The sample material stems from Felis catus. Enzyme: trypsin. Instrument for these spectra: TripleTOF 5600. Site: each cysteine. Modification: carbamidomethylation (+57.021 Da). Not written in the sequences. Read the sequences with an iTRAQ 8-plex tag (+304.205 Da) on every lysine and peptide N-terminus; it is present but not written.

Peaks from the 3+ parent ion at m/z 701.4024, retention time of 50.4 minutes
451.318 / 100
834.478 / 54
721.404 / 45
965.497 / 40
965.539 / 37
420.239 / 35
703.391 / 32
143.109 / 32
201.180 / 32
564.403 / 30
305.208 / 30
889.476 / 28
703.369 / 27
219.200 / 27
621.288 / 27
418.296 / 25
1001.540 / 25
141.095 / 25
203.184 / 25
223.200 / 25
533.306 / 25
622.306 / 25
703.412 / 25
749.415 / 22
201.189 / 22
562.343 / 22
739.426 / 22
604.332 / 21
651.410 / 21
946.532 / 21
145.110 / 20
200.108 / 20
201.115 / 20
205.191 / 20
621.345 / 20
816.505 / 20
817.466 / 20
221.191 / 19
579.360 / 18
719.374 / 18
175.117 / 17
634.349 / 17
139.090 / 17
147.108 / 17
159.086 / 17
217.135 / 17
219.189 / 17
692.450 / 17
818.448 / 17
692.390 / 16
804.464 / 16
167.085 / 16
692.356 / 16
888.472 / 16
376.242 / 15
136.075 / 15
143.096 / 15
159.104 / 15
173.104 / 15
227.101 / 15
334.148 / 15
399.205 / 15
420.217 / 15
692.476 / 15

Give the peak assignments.
y1	451.318
y3	692.450
b1	420.239
b4	721.404
b5	834.478
b6	965.539
y2-NH3	562.343
b4-H2O	703.391

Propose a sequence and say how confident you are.
DITSIMVAQFLQK
Probability: 0.99

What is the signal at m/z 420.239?
m/z 420.239 is due to b1, that is, the first residue (D), charge 1+.

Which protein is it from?
Albumin domain-containing protein (LOC101095098, A0ABI7XF01), residues 45 to 57.